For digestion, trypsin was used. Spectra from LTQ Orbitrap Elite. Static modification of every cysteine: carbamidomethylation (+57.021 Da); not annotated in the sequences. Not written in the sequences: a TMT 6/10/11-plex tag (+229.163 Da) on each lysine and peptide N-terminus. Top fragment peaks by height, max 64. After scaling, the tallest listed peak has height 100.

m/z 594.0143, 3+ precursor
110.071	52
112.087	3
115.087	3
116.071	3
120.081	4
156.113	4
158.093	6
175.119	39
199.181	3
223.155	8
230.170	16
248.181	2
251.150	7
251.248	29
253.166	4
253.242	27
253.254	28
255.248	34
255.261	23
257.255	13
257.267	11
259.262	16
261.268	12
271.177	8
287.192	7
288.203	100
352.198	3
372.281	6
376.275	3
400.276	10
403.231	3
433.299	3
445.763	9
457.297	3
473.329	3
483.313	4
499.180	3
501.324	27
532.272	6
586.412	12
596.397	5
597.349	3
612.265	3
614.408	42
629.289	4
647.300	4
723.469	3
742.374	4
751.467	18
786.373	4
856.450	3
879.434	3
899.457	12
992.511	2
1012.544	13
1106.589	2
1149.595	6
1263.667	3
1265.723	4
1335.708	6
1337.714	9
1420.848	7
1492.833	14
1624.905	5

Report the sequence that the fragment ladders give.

For the precursor at m/z 594.0143 in charge state 3+, the neutral mass is 1779.021 Da.

Series: y; read from: C-terminus; start: water plus a proton (19.018):
y1 175.119: +156.101 = R
y2 288.203: +113.084 = L/I
y3 403.231: +115.028 = D
y4 532.272: +129.041 = E
y5 647.300: +115.028 = D
Whole peptide (MH+) minus the last y ion: 1132.73 = a stretch of undetermined residues

b-ion series, N-terminus onward, starting at 1.007 (a proton):
b1 287.192: +286.185 = G with the terminal +229.16
b2 400.276: +113.084 = L/I
b3 501.324: +101.048 = T
b4 614.408: +113.084 = L/I
b5 751.467: +137.059 = H
b ion 1492.833: +741.366 = a stretch of undetermined residues
The gap from the last b ion to the whole peptide (MH+, less water) is 269.18, which corresponds to a gap (could be L/I + R, in either order)

Across the two ladders, b 751.467 to the complement of y 647.300: 382.27 = a stretch of undetermined residues

Putting the steps together: GLTLH<gap 382.27>DEDLR. This is not a full sequence. Any L could be I.

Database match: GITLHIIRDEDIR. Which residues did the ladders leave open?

The gap of 382.27 is IIR, calculated 382.269.
The whole peptide comes to 1779.021 Da, against 1779.021 measured.

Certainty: 0.99
Matched peaks:
- y1+, 175.119
- y2+, 288.203
- y3+, 403.231
- y4+, 532.272
- y5+, 647.300
- b1+, 287.192
- b2+, 400.276
- b3+, 501.324
- b4+, 614.408
- b5+, 751.467
- b11+, 1492.833
- y1-NH3+, 158.093
- y2-NH3+, 271.177
- y5-H2O+, 629.289
- y6-NH3+, 786.373
- y7-NH3+, 899.457
- y8-NH3+, 1012.544
- y9-NH3+, 1149.595
- b3-H2O+, 483.313
- b4-H2O+, 596.397
- a2+, 372.281
- a3+, 473.329
- a4+, 586.412
- a5+, 723.469
- internal-LH-CO, 223.155
- internal-LH, 251.150
- internal-TLH, 352.198
- Imm-H, 110.071
- Imm-R-NH3, 112.087
- cleaved tag, 230.170